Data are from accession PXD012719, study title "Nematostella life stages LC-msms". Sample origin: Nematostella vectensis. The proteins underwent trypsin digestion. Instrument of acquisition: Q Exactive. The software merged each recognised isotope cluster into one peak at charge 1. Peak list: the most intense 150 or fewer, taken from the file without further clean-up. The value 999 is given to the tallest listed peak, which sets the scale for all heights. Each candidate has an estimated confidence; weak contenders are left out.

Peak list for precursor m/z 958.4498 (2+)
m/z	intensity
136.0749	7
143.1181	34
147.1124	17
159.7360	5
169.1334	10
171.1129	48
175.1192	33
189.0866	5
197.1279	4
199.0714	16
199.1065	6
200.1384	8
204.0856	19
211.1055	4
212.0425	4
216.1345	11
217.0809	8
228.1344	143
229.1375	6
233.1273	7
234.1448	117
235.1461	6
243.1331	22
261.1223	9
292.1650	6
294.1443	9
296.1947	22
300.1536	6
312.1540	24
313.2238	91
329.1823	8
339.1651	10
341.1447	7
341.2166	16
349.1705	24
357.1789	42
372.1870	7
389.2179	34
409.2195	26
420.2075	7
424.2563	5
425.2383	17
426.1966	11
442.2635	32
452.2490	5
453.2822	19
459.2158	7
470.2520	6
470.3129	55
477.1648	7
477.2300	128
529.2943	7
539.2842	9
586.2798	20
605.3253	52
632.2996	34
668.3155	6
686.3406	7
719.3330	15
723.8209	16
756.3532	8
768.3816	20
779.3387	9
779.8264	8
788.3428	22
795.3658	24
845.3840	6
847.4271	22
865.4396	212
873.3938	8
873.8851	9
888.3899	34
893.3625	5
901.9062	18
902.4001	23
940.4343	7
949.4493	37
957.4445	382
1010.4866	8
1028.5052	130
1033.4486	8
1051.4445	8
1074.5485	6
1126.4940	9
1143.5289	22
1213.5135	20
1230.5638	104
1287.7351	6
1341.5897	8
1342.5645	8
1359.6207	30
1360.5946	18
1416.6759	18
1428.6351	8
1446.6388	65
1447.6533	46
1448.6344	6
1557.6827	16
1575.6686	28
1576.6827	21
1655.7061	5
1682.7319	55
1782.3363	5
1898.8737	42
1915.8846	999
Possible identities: {"LGGLESESDYPYKGADSK": "99%"}
Molecular formula: C83H126N20O32
Calculated monoisotopic mass: 1914.8847 Da
Error: +0.2 ppm
Matched intensity: 76%
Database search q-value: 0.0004
Protein match: Peptidase C1A papain C-terminal domain-containing protein (NEMVEDRAFT_v1g204928, A7S0K3)
Position in protein: 140-157
Observed mass: 1914.885 Da
Order taken from the database: none
Fragment assignments: [(136.0749, "imm. Y"), (143.1181, "a2"), (147.1124, "y1"), (171.1129, "b2"), (189.0866, "ES-CO internal"), (199.0714, "ES-H2O internal"), (200.1384, "a3"), (216.1345, "y2-H2O"), (217.0809, "ES internal"), (228.1344, "b3"), (229.1375, "b3 M+1"), (233.1273, "YP-CO internal"), (234.1448, "y2"), (235.1461, "y2 M+1"), (243.1331, "LE internal"), (261.1223, "YP internal"), (292.1650, "YK internal"), (300.1536, "GLE internal"), (313.2238, "a4"), (341.2166, "b4"), (349.1705, "y3"), (357.1789, "GGLE internal"), (372.1870, "KGAD internal"), (389.2179, "PYK internal"), (420.2075, "y4"), (452.2490, "b5-H2O"), (459.2158, "y5-H2O"), (477.2300, "y5"), (539.2842, "b6-H2O"), (605.3253, "y6"), (632.2996, "PYKGAD internal"), (668.3155, "b7-H2O"), (686.3406, "b7"), (723.8209, "y13++"), (768.3816, "y7"), (779.3387, "y14-H2O++"), (779.8264, "y14-NH3++"), (788.3428, "y14++"), (847.4271, "y8-H2O"), (865.4396, "y8"), (873.3938, "y16++"), (888.3899, "b9"), (901.9062, "y17++"), (902.4001, "y17++ M+1"), (949.4493, "parent-H2O++"), (1010.4866, "y9-H2O"), (1028.5052, "y9"), (1033.4486, "b10-H2O"), (1051.4445, "b10"), (1126.4940, "y10-NH3"), (1143.5289, "y10"), (1230.5638, "y11"), (1341.5897, "y12-H2O"), (1342.5645, "y12-NH3"), (1359.6207, "y12"), (1428.6351, "y13-H2O"), (1446.6388, "y13"), (1447.6533, "y13 M+1"), (1557.6827, "y14-H2O"), (1575.6686, "y14"), (1576.6827, "y14 M+1"), (1682.7319, "b16"), (1915.8846, "parent")]